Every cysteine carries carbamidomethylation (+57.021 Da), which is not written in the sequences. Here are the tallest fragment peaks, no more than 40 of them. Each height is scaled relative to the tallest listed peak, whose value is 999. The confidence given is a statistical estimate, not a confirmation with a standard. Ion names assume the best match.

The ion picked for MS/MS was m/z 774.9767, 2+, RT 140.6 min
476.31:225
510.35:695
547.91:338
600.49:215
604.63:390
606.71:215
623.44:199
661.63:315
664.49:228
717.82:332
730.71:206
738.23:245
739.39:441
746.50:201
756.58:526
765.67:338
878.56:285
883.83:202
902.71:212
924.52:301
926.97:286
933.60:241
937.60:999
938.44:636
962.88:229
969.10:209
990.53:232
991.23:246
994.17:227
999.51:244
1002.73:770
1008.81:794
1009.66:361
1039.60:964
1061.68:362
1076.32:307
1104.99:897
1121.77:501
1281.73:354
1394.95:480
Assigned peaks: 510.35 = y4, 623.44 = y5 +L, 937.60 = y8 +SQV, 1008.81 = y9 +A, 1121.77 = y10 +L, 1039.60 = b10, 1281.73 = b12 +EI, 1394.95 = b13 +I, 990.53 = y9-H2O, 765.67 = p-H2O^2, 938.44 = y8 13C, 1009.66 = y9 13C
Hits:
1) SLNLLASQVLEIIK(+8) [99%]
Modifications: a heavy SILAC label on K14
Chemical formula: C64[13C]6H125N15[15N]2O21
Calculated mass: 1547.9378 Da
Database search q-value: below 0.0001
Organism: Staphylococcus aureus
Neutral mass: 1547.939 Da
Order not fixed by the main ion series: S1-L4, S7-V9, E11-I12

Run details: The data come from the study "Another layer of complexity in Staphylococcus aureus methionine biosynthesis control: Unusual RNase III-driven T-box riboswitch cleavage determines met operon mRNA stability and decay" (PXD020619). The analysed material came from Staphylococcus aureus subsp. aureus str. Newman. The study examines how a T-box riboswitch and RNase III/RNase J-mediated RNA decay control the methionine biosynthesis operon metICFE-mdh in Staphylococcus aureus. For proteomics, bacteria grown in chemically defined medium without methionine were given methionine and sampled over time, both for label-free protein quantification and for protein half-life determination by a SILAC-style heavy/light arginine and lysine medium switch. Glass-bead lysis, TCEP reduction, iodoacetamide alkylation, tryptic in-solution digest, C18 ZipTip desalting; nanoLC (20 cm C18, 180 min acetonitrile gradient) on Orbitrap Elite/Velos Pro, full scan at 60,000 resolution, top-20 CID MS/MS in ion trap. Digestion enzyme: trypsin. Dissociation method: CID. Fragment tolerance: 0.5 m/z.